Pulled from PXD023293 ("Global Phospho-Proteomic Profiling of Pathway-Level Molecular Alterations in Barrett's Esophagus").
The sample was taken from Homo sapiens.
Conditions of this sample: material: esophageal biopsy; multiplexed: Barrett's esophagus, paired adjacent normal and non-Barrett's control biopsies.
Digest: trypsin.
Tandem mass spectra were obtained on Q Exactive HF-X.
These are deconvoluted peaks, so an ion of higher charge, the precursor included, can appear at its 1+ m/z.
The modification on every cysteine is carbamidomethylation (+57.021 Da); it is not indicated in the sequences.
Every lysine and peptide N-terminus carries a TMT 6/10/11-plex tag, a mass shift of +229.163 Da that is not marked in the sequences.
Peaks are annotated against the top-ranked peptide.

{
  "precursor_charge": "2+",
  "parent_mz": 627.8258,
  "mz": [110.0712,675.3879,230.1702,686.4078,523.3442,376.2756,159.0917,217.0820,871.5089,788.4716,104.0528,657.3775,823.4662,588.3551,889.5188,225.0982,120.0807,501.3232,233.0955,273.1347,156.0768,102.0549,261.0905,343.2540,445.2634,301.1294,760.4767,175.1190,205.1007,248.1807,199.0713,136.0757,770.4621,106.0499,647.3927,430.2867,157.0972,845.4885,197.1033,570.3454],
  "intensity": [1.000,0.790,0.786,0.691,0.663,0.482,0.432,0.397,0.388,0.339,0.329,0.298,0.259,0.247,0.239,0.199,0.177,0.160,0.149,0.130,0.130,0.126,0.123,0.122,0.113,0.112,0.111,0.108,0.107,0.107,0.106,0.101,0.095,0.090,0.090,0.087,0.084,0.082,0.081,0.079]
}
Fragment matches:
b5: 675.3879
tag ion: 230.1702
y2-H2O: 217.0820
b7-H2O: 871.5089
b6: 788.4716
imm(M): 104.0528
b5-H2O: 657.3775
b4: 588.3551
b7: 889.5188
b3: 501.3232
imm(E): 102.0549
b1: 343.2540
a6: 760.4767
b6-H2O: 770.4621
y1: 106.0499
a5: 647.3927
b2: 430.2867
b4-H2O: 570.3454
Ranked matches:
- LSASSLTMES (confidence 99%)
Modified residues: only the fixed ones
Calculated mass: 1253.6376 Da
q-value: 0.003
From protein: Heterogeneous nuclear ribonucleoprotein U (HNRNPU, Q00839)
Observed mass: 1253.637 Da
Peptide ends: one end was not made by the enzyme
Stretches of unproven order: M8-E9